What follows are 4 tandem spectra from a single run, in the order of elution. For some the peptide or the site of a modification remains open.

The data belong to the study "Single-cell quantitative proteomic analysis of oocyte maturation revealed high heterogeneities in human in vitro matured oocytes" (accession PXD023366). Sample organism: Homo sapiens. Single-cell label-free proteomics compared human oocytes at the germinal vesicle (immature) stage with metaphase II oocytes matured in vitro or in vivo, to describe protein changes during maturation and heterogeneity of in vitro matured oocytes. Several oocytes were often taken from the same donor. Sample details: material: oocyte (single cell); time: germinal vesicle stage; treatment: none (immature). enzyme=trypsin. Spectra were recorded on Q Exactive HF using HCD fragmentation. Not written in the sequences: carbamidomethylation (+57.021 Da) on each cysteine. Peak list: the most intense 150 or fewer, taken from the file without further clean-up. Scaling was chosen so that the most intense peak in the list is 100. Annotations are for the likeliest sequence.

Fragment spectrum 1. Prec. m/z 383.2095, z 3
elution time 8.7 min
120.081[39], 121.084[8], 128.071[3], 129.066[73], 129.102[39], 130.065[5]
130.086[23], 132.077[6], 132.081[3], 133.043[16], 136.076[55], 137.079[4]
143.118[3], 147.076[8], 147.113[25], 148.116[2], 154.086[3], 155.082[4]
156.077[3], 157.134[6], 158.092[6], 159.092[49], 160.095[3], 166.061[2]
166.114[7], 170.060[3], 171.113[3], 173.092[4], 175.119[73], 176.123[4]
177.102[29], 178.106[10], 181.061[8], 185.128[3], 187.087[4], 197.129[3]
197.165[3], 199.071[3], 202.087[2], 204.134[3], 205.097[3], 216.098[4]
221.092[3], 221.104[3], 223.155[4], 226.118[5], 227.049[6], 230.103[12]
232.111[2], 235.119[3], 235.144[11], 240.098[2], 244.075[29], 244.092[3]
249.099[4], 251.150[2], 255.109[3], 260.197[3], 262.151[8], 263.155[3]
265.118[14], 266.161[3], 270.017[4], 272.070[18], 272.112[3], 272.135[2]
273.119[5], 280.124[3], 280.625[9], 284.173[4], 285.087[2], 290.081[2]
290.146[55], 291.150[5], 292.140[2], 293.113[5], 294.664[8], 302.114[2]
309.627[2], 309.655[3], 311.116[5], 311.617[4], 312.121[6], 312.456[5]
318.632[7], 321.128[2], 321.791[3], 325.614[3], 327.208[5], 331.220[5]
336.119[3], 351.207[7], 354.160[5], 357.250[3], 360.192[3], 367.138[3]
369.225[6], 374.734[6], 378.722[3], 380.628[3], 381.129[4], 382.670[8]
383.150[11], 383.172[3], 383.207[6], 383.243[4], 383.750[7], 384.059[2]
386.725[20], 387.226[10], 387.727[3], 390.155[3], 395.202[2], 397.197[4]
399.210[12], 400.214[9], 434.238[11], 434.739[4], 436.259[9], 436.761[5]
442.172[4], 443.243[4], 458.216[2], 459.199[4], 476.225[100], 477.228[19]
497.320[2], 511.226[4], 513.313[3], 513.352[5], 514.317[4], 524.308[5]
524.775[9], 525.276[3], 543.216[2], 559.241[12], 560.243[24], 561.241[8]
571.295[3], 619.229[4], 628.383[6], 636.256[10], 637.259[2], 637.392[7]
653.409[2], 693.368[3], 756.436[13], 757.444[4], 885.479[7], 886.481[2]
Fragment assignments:
147.113,y1
260.197,y2
357.250,y3
513.352,y4
628.383,y5
756.436,y6
378.722,y6++
885.479,y7
443.243,y7++
524.775,y8++
129.102,y1-H2O
130.086,y1-NH3
434.238,y7-H2O++
235.144,a2
383.207,parent+++
136.076,Imm-Y
137.079,Imm-Y iso1
148.116,y1 iso1
434.739,y7-H2O++ iso1
525.276,y8++ iso1
757.444,y6 iso1
886.481,y7 iso1
Best candidate: VYEQDRPLK
P(correct): 99%

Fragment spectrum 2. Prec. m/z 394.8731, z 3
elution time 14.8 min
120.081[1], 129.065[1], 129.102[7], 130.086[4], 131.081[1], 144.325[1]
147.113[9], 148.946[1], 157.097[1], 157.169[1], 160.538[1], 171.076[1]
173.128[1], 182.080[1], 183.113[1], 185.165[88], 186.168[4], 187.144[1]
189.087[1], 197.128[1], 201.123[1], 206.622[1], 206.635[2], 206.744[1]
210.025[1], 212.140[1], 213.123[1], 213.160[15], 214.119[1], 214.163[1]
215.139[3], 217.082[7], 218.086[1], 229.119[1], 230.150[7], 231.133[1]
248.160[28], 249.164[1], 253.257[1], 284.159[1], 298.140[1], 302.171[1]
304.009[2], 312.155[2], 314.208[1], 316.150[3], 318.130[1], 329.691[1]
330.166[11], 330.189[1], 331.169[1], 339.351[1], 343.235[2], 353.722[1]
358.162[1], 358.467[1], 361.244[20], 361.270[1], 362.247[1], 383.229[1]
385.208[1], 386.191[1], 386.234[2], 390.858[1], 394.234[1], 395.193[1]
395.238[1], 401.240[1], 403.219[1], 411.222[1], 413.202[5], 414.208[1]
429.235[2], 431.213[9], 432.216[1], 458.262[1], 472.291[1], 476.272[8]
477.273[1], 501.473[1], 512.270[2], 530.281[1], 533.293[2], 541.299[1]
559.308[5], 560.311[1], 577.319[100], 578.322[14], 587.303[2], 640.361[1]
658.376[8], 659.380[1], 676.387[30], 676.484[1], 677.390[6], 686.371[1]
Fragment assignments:
147.113,y1
248.160,y2
411.222,y3
215.139,b2
343.235,b3
458.262,b4
587.303,b5
129.102,y1-H2O
130.086,y1-NH3
230.150,y2-H2O
231.133,y2-NH3
197.128,b2-H2O
187.144,a2
559.308,a5
249.164,y2 iso1
560.311,a5 iso1
Best candidate: LTKDESPYTK at M+1
P(correct): 90%

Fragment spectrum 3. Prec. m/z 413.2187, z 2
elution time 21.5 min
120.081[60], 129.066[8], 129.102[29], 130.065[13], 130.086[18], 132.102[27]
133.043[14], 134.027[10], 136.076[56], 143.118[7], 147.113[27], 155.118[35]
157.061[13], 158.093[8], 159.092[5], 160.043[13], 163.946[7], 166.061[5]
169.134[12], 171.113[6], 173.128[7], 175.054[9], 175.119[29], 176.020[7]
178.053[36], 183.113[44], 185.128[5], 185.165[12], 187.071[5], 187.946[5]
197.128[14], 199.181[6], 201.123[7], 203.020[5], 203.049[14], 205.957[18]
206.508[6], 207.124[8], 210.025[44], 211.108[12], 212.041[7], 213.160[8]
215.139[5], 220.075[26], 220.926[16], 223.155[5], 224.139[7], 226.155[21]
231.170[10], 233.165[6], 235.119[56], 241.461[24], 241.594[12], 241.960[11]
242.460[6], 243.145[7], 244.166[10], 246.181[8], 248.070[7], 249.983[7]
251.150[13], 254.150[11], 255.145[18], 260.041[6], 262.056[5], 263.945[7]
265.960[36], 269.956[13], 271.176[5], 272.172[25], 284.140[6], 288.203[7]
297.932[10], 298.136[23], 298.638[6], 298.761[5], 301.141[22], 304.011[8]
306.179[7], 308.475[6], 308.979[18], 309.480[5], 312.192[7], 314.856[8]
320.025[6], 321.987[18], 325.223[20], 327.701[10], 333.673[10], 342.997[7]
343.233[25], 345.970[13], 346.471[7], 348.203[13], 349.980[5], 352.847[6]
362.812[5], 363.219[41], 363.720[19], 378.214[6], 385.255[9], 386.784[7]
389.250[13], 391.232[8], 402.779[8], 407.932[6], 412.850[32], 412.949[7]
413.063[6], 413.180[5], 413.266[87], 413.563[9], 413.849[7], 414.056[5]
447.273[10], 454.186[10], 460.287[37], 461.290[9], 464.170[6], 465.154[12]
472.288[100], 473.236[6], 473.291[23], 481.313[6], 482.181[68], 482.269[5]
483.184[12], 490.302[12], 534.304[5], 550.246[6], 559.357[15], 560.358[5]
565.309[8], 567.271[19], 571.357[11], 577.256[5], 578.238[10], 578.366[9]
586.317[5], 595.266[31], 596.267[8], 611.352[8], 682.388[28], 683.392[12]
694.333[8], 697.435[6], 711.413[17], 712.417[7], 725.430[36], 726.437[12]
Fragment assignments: none
Best candidate: no confident match

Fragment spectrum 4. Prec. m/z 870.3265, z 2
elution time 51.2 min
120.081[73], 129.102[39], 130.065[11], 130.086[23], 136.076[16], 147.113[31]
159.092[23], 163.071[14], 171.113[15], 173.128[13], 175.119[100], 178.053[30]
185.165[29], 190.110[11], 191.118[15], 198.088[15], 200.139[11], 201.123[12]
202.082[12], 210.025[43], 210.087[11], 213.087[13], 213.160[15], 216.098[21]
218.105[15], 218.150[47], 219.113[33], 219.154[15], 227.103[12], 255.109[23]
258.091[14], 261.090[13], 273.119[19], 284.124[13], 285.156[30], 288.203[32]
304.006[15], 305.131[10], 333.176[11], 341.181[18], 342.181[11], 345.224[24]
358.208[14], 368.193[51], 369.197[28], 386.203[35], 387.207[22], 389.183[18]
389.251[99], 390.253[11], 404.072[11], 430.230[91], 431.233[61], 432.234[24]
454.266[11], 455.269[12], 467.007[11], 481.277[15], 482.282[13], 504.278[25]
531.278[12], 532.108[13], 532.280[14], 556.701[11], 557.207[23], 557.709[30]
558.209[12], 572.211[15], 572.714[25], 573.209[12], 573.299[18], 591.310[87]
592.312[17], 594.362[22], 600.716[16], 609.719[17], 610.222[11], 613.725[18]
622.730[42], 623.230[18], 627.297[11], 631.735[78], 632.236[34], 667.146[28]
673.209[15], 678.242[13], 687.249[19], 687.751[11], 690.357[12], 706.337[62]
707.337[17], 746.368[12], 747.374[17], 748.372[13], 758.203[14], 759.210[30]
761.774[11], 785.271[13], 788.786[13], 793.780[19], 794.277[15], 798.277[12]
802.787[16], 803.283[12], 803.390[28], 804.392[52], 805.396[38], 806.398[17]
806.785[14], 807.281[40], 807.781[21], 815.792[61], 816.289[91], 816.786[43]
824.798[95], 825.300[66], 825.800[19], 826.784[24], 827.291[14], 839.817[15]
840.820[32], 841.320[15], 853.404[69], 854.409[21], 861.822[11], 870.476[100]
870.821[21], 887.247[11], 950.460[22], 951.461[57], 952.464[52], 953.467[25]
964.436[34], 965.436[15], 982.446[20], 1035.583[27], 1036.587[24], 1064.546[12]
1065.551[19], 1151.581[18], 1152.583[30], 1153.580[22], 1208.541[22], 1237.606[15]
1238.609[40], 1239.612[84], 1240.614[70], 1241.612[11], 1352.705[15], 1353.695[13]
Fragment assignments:
175.119,y1
288.203,y2
389.251,y3
504.278,y4
591.310,y5
706.337,y6
853.404,y7
982.446,y8
1208.541,y10
219.113,b2
532.108,b4
758.203,b6
887.247,b7
573.299,y5-H2O
964.436,y8-H2O
191.118,a2
120.081,Imm-F
390.253,y3 iso1
592.312,y5 iso1
707.337,y6 iso1
854.409,y7 iso1
965.436,y8-H2O iso1
Best candidate: FAMEPEEFDSDTLR and an iron(III) ion in place of three protons (+52.911 Da), position not fixed by the fragments
P(correct): 90%